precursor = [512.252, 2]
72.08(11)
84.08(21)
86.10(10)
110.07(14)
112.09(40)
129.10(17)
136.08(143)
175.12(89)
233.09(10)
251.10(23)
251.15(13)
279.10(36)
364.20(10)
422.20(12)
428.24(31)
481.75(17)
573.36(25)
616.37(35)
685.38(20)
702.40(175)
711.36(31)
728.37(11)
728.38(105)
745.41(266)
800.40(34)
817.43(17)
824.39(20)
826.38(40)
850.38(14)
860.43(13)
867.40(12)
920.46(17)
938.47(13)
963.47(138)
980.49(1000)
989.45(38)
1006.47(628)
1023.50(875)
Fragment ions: 175.12 y1; 573.36 y4; 702.40 y5; 817.43 y6; 428.24 y3-NH3; 685.38 y5-NH3; 800.40 y6-NH3; 1023.50 precursor; 84.08 immonium K-NH3; 112.09 immonium R-NH3; 136.08 immonium Y
Likeliest peptide: (+43.01)-YDEKNRR
Reliability: 0.75
Not ruled out: YDEK(+43.01)NRR (confidence 0.10)
The site of the modification is ambiguous.

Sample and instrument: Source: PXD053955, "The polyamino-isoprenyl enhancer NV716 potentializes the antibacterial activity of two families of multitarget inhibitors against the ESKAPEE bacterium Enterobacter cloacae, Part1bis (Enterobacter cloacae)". Taxonomy: Enterobacter cloacae. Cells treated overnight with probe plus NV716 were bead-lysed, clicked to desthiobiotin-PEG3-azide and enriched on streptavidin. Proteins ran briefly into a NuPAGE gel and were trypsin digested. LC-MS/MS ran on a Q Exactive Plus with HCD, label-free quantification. Recorded for this sample: strain: ATCC 23355; material: cell lysate; extract: streptavidin enrichment of click-labelled proteins. Digestion: trypsin. Recorded on Q Exactive Plus. Multiply charged fragments may be listed at their singly charged m/z, since the data were charge-deconvoluted.